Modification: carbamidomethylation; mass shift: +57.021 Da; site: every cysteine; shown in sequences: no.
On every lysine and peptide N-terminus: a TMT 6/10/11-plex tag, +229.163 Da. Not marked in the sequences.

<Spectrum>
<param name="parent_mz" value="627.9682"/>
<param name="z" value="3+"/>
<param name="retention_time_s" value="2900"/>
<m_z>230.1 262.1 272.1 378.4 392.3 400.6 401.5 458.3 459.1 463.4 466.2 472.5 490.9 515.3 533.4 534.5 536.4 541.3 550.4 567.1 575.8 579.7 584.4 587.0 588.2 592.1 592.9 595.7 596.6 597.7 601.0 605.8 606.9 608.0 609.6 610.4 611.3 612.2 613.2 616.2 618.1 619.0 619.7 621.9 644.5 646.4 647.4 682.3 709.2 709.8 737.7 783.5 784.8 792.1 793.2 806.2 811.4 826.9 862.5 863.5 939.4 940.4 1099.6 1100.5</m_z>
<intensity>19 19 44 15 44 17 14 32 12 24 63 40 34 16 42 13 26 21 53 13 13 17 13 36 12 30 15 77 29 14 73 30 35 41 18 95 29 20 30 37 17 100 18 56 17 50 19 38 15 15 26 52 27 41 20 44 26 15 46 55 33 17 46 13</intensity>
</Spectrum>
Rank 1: MATLHCQESEGHPR 99%
Chemical formula: C74[13C]4H125N24[15N]O25S2 | Theoretical neutral mass: 1880.8824 Da | Mass error: +0.2 ppm | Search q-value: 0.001 | Protein's organism: Homo sapiens | Neutral mass: 1880.883 Da | Order taken from the database: M1-T3, P13-R14
Labelled peaks: 272.1: y2, 466.2: y4, 682.3: y6, 811.4: y7, 939.4: y8, 1099.6: y9, 550.4: y9++, 619.0: y10++, 533.4: b3, 646.4: b4, 783.5: b5, 472.5: b6++, 536.4: b7++, 601.0: b8++, 644.5: b9++, 709.2: b10++, 737.7: b11++, 806.2: b12++, 515.3: b3-H2O, 392.3: b5++ or y3-NH3, 534.5: b3 isotope, 647.4: b4 isotope, 940.4: y8 isotope, 1100.5: y9 isotope

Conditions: The sample comes from Homo sapiens. Protein cleavage by trypsin. Acquisition details: instrument Orbitrap Fusion, fragmentation CID. Fragment masses are of low resolution, good to about 0.5 m/z.